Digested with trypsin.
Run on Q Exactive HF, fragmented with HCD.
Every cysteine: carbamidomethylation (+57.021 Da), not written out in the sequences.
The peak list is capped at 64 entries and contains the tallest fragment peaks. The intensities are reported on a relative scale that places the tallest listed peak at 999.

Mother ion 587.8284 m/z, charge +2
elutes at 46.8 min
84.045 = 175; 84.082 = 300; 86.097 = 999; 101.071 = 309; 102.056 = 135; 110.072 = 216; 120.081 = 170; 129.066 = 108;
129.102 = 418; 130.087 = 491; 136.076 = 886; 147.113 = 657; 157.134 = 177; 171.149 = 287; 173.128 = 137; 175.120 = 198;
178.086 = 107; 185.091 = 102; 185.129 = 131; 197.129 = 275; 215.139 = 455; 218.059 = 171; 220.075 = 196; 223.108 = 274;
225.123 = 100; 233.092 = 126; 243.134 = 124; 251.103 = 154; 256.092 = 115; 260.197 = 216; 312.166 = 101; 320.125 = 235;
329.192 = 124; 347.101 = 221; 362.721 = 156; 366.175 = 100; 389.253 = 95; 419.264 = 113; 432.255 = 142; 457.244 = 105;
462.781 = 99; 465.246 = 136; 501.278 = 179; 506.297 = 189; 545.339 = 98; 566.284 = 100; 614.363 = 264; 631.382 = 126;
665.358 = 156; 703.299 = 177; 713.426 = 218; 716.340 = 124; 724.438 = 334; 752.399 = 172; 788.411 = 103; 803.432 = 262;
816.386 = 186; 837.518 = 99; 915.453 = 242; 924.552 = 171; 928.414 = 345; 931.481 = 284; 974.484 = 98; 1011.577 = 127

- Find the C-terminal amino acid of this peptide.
  Lysine, K.

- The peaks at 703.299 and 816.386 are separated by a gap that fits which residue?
  Gap 113.087: leucine or isoleucine (L/I), residue mass 113.084.

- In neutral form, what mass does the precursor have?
  The value is 1173.642 Da, the product of (m/z − 1.00728) and 2.

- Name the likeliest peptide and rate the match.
  YSSLHDIVIK
Conf.: secure

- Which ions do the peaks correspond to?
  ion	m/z
imm(K-NH3)	84.082
imm(L/I)	86.097
imm(H)	110.072
y(1)-H2O	129.102
y(1)-NH3	130.087
imm(Y)	136.076
y(1)	147.113
a(2)	223.108
b(2)-H2O	233.092
b(2)	251.103
y(2)	260.197
b(3)-H2O	320.125
y(6)^2+	362.721
int. LHD	366.175
y(7)^2+	419.264
y(8)^2+	462.781
int. HDIV	465.246
y(9)^2+	506.297
b(6)	703.299
y(6)	724.438
b(7)	816.386
y(7)	837.518
b(8)	915.453
y(8)	924.552
y(9)	1011.577
Looks chimeric with: GCEIVIATPGR, charge 2, m/z 586.81; its peaks: y(1) 175.120, b(2) 218.059, y(3) 329.192, b(3) 347.101, y(5) 501.278, y(6) 614.363, y(7) 713.426